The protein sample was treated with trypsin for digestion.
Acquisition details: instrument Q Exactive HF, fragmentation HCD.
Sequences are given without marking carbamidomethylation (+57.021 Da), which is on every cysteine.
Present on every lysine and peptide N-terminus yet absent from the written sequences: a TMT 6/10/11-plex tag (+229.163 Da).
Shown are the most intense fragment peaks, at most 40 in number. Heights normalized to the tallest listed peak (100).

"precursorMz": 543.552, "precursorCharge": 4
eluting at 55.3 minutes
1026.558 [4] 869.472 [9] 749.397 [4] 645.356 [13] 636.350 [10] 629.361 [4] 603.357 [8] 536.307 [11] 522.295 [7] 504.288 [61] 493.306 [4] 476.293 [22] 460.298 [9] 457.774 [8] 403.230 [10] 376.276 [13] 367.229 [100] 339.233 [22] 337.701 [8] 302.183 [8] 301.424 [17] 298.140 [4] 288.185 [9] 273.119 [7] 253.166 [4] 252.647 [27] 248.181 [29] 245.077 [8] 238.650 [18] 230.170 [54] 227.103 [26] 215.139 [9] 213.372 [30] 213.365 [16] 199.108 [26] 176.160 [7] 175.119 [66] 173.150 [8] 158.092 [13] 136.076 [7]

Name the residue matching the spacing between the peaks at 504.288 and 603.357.
Difference 99.069, in line with valine (V) (residue mass 99.068).

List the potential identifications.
{"HHVAPELDELRLELDR": "very high, 99%"}

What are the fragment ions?
367.229 [b(1)]; 175.119 [y(1)]; 504.288 [b(2)]; 230.170 [cleaved tag]; 252.647 [b(2)^2+]; 227.103 [internal-PE]; 199.108 [internal-PE-CO]; 476.293 [a(2)]; 339.233 [a(1)]; 158.092 [y(1)-NH3]; 645.356 [y(5)]; 403.230 [y(3)]; 636.350 [y(10)^2+]; 603.357 [b(3)]; 337.701 [b(4)^2+]; 245.077 [internal-DE]; 457.774 [y(7)^2+]; 302.183 [b(3)^2+]; 273.119 [y(2)-NH3]; 522.295 [y(8)^2+]; 1026.558 [y(8)-NH3]; 749.397 [y(12)^2+]; 298.140 [internal-APE]

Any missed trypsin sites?
Yes; the enzyme missed 1, after R11.

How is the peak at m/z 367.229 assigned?
At m/z 367.229 the ion is b(1), which denotes the first residue (H), charge 1+.

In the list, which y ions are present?
y1, y3, y5, y7, y8, y10 and y12.

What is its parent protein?
RILP-like protein 1 (Rilpl1, Q9JJC6), residues 71 to 86.